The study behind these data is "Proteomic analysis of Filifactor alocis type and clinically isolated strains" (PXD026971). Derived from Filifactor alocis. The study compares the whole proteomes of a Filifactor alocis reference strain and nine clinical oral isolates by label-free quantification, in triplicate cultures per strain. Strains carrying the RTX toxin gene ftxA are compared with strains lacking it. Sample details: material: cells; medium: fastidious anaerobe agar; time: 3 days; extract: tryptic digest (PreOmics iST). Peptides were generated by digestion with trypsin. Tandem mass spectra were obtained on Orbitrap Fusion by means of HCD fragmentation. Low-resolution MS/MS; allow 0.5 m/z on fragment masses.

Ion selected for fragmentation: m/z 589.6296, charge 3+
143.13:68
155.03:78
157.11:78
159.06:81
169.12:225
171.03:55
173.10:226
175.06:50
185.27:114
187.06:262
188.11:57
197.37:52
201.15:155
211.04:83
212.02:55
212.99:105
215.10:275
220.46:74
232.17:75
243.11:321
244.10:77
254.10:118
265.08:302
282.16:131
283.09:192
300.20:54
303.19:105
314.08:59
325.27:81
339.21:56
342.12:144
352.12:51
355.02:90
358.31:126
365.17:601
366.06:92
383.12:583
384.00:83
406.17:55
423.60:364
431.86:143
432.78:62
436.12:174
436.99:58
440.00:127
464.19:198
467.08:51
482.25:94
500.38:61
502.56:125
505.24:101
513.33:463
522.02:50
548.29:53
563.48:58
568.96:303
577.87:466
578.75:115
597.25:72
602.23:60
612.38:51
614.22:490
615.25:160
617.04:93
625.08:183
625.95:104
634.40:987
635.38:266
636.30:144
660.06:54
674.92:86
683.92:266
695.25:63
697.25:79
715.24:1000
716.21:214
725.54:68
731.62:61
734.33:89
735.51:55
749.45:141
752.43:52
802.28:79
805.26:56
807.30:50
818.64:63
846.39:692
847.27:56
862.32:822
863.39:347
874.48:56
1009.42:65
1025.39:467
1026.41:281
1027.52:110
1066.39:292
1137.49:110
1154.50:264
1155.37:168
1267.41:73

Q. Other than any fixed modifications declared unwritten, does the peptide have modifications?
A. Nope.

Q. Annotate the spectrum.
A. 175.06 (y1 +R) | 303.19 (y3 +GA) | 614.22 (y6 +SSH) | 715.24 (y7 +T) | 358.31 (y7^2) | 862.32 (y8 +F) | 431.86 (y8^2) | 1025.39 (y9 +Y) | 513.33 (y9^2) | 1154.50 (y10 +E) | 577.87 (y10^2) | 1267.41 (y11 +L) | 634.40 (y11^2) | 683.92 (y12^2 +V) | 734.33 (y13^2 +T) | 187.06 (b2 +EG) | 300.20 (b3 +L) | 201.15 (b4^2 +T) | 157.11 (y1-H2O) | 597.25 (y6-NH3) | 697.25 (y7-H2O) | 674.92 (y12-H2O^2) | 383.12 (b4-H2O) | 482.25 (b5-H2O) | 752.43 (b14-H2O^2) | 159.06 (a2) | 282.16 (b3-H2O or y8-H2O^3) | 384.00 (b4-H2O isotope) | 615.25 (y6 isotope) | 716.21 (y7 isotope) | 863.39 (y8 isotope) | 1026.41 (y9 isotope) | 1155.37 (y10 isotope)

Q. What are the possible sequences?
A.
1. EGLTVLEYFTSSHGAR (0.99)

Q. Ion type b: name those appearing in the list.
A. b2, b3 and b4.

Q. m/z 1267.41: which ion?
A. Identity of m/z 1267.41: y11 - the last 11 residues (LEYFTSSHGAR), charge 1+.

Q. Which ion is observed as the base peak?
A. m/z 715.24: y7, the last 7 residues (TSSHGAR), charge 1+.

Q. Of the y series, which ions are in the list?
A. y1, y3, y6, y7, y8, y9, y10, y11, y12 and y13.